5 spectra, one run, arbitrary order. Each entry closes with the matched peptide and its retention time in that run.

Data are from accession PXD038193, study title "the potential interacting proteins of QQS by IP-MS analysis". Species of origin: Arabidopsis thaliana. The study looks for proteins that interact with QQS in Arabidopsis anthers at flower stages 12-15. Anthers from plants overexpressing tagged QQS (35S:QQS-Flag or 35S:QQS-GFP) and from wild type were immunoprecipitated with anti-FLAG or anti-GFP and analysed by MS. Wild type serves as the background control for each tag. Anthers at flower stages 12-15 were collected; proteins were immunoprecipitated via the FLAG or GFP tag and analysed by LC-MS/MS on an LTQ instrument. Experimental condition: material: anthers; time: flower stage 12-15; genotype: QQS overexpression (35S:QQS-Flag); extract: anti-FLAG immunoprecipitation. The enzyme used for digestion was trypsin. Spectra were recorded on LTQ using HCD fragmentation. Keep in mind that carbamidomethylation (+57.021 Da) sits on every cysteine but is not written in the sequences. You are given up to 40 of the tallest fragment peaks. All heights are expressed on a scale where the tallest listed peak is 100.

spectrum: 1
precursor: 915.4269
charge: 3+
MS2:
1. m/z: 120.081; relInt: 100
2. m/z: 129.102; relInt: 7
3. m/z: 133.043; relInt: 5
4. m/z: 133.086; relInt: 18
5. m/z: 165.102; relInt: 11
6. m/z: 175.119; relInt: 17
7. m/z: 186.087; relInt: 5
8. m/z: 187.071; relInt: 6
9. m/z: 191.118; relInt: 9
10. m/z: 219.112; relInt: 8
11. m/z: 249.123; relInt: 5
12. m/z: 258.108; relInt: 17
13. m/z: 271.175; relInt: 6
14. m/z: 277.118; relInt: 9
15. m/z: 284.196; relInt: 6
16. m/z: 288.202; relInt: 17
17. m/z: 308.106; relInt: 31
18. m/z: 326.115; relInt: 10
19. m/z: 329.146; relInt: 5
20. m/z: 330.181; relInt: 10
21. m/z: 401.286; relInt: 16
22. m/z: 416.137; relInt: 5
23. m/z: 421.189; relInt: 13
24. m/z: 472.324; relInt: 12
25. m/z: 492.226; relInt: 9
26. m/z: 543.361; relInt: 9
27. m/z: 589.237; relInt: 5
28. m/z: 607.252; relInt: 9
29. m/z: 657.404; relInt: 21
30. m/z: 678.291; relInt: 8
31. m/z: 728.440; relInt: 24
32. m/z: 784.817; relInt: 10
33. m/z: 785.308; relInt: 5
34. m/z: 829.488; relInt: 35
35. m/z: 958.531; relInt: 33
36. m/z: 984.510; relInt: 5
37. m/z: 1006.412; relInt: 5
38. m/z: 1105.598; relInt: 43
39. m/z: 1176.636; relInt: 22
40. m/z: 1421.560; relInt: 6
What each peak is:
y1+ +R: 175.119
y2+ +L: 288.202
y3+ +I: 401.286
y4+ +A: 472.324
y5+ +A: 543.361
y6+ +N: 657.404
y7+ +A: 728.440
y8+ +T: 829.488
y9+ +E: 958.531
y10+ +F: 1105.598
y11+ +A: 1176.636
b2+ +FC: 308.106
b3+ +L: 421.189
b4+ +A: 492.226
b5+ +D: 607.252
b6+ +A: 678.291
b14+: 1421.560
y2-NH3+: 271.175
b5-H2O+: 589.237
int(AN): 186.087
int(AD): 187.071
int(FA-CO): 191.118
int(FA): 219.112
int(FE-CO): 249.123
int(ADA): 258.108
int(FE): 277.118
int(GDGV): 329.146
F immonium: 120.081
C(cam) immonium: 133.043
Candidates, best first:
- FCLADAGDGVDDANFAFETANAAILR | almost certain
Elution time: 53.1 minutes

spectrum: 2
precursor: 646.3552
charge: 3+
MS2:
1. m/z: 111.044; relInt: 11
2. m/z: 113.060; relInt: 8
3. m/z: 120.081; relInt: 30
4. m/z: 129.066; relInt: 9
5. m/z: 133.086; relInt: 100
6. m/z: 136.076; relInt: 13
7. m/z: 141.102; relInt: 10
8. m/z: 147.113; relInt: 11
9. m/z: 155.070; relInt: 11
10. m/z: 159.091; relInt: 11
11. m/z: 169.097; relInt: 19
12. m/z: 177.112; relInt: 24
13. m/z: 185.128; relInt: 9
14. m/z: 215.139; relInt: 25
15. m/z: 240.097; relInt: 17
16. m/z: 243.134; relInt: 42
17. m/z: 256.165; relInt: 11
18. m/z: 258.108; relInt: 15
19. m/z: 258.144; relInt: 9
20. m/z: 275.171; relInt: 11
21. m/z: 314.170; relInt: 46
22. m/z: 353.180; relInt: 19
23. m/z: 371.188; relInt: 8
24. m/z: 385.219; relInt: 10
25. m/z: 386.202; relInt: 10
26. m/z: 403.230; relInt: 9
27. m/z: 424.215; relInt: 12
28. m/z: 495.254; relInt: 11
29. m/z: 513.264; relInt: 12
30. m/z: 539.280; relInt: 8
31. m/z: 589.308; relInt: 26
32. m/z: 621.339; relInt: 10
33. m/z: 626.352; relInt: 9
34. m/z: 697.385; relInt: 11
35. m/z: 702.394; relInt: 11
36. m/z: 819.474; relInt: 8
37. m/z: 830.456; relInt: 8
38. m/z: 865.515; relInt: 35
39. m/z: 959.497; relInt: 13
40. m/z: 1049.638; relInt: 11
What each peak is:
y1+ +K: 147.113
y2+ +Q: 275.171
y3+ +Q: 403.230
y4+ +W: 589.308
y5+ +L: 702.394
y6+ +Q: 830.456
y7+ +E: 959.497
b2+ +EQ: 258.108
b3+ +L: 371.188
b5+ +AA: 513.264
b6+ +I: 626.352
b7+ +A: 697.385
y2-NH3+: 258.144
y3-H2O+: 385.219
y3-NH3+: 386.202
b2-H2O+: 240.097
b3-H2O+: 353.180
b4-H2O+: 424.215
b5-H2O+: 495.254
int(LAA): 256.165
int(ALE): 314.170
int(PALEQ): 539.280
W immonium: 159.091
Candidates, best first:
- EQLAAIAPALEQLWQQK | almost certain
Elution time: 54.4 minutes

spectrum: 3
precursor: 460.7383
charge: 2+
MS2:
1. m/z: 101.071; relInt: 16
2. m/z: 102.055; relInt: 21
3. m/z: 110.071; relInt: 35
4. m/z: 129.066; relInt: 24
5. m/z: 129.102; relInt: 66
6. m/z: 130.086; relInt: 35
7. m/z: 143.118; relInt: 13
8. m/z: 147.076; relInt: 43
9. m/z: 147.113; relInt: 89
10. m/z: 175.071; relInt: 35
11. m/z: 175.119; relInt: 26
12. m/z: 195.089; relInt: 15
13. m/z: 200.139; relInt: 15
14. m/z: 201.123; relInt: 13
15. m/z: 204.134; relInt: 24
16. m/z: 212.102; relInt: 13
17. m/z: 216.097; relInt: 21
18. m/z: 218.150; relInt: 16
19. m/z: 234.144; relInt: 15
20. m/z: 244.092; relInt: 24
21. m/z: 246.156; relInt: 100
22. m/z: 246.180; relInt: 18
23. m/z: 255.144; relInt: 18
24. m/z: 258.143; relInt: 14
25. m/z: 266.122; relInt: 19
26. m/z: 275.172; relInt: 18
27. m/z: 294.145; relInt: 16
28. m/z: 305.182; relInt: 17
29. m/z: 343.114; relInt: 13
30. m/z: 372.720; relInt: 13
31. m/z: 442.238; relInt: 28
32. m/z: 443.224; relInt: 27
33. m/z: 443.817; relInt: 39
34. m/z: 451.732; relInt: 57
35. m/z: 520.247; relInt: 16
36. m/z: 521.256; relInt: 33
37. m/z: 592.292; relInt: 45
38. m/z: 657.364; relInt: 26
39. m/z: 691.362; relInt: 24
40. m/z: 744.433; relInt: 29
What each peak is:
y1+ +K: 147.113
y3+ +GT: 305.182
y5+ +SE: 521.256
y6+ +A: 592.292
y7+ +V: 691.362
y1-H2O+: 129.102
y1-NH3+: 130.086
b2-H2O+: 212.102
a1+: 101.071
prec-H2O++: 451.732
int(VAS): 258.143
E immonium: 102.055
Candidates, best first:
- QTVASEGTK | almost certain
Elution time: 0.2 minutes

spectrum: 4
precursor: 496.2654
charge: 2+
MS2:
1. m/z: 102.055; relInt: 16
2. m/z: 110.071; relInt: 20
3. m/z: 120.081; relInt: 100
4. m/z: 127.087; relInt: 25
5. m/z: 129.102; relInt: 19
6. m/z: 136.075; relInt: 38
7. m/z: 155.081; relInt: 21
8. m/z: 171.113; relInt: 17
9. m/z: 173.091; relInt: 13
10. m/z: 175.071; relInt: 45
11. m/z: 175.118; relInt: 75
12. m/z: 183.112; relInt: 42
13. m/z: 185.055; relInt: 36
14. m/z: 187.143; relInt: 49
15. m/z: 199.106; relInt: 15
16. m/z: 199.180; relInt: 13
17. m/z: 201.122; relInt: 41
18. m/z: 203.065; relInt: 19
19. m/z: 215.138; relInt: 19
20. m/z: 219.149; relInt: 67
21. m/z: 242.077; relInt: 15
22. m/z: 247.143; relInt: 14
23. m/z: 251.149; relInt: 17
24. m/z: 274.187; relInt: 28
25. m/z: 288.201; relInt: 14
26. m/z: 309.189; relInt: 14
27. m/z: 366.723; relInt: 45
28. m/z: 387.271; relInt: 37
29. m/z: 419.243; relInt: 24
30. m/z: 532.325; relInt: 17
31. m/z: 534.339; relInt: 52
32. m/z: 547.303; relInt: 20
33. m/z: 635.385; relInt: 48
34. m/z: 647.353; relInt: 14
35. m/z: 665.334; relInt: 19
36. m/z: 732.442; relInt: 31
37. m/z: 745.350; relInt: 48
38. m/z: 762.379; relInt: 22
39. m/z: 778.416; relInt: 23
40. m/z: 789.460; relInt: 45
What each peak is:
y1+ +R: 175.118
y2+ +V: 274.187
y3+ +I: 387.271
y4+ +F: 534.339
y5+ +T: 635.385
y6+ +P: 732.442
y6++: 366.723
y7+ +G: 789.460
b2+ +DS: 203.065
y5-H2O++: 309.189
b2-H2O+: 185.055
b3-H2O+: 242.077
a2+: 175.071
int(GP-CO): 127.087
int(GP): 155.081
int(PT-CO): 171.113
int(PT): 199.106
F immonium: 120.081
Candidates, best first:
- DSGPTFIVR | almost certain
Elution time: 27.0 minutes

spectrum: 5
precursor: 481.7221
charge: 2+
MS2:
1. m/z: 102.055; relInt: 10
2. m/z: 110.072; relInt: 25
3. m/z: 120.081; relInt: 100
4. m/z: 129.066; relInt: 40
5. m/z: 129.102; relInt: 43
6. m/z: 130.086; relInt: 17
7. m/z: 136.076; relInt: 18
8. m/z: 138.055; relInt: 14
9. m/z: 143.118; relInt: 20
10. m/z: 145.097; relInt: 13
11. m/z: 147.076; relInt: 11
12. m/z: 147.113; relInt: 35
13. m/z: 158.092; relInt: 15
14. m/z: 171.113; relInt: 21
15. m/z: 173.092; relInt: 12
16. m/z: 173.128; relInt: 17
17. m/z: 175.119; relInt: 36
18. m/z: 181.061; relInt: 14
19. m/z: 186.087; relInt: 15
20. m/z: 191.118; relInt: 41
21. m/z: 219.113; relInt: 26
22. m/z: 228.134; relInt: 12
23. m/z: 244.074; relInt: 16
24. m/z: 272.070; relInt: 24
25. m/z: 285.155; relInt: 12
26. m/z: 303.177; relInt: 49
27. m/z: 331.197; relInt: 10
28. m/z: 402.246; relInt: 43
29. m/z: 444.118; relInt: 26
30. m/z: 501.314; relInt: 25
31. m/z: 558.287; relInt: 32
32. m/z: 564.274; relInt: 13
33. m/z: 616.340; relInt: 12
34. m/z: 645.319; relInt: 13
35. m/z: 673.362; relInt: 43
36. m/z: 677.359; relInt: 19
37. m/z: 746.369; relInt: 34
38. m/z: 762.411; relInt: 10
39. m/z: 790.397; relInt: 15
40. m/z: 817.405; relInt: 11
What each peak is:
y1+ +R: 175.119
y3+ +GA: 303.177
y4+ +V: 402.246
y5+ +V: 501.314
y6+ +D: 616.340
y7+ +G: 673.362
y1-NH3+: 158.092
b2-H2O+: 272.070
b4-H2O+: 444.118
a1+: 102.055
int(VGA): 228.134
Candidates, best first:
- ECGDVVGAR | almost certain
Elution time: 8.5 minutes